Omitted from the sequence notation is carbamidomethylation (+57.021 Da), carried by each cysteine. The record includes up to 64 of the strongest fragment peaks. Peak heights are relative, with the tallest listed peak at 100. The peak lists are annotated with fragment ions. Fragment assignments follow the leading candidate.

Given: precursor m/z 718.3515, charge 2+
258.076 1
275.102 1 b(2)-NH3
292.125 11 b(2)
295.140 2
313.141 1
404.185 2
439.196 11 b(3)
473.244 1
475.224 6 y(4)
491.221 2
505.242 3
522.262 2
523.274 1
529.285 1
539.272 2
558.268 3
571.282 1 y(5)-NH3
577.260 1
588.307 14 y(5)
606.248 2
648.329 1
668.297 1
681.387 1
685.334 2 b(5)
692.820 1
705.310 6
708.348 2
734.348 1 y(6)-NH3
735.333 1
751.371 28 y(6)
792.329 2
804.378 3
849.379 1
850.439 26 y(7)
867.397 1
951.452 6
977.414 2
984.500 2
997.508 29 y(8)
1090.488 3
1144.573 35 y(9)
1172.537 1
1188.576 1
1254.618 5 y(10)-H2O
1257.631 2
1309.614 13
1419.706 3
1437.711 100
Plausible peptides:
  YQFFVYLQGDR	99%
Calculated mass: 1434.6932 Da
Backbone bonds with an ion: 6 of 10
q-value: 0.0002
Taxon: Mus musculus
Measured neutral mass: 1434.688 Da
Order taken from the database: Y1-Q2, Q8-R11

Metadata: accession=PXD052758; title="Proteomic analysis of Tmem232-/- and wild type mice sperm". The origin of the sample is Mus musculus. Sample details: material: sperm from caudal epididymis; time: 8 weeks old; multiplexed genotypes: Tmem232 knockout and wild type. The digesting enzyme was trypsin. The instrument used was timsTOF Pro. The software merged each recognised isotope cluster into one peak at charge 1.